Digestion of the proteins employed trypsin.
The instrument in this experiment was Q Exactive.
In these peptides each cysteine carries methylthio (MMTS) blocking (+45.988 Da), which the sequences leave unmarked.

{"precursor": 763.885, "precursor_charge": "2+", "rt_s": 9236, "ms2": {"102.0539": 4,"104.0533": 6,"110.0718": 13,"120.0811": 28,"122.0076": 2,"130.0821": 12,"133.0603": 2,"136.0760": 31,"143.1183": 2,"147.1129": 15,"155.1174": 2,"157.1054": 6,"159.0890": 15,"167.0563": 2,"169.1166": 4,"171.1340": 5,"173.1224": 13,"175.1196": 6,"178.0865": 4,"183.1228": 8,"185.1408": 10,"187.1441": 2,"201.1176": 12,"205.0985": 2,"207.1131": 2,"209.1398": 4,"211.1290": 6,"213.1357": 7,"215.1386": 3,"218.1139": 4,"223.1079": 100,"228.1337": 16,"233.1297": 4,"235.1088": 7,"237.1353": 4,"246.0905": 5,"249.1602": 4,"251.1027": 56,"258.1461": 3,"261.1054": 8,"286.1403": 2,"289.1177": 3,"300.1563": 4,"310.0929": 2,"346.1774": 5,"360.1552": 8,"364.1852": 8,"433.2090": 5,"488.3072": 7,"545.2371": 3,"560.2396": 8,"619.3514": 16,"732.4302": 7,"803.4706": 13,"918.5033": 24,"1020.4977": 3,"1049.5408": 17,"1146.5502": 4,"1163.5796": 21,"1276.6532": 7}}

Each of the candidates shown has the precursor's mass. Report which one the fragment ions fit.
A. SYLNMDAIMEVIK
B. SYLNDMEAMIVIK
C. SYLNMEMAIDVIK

A. Counting the matched b and y ions gives 11 for A, 7 for B and 7 for C.

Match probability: 99%
Labelled peaks: 147.11: y1, 488.31: y4, 619.35: y5, 732.43: y6, 803.47: y7, 918.50: y8, 1049.54: y9, 1163.58: y10, 1276.65: y11, 251.10: b2, 364.19: b3, 1146.55: y10-NH3, 346.18: b3-H2O, 223.11: a2, 228.13: internal-LN, 246.09: internal-NM, 300.16: internal-DAI, 102.05: Imm-E, 104.05: Imm-M, 136.08: Imm-Y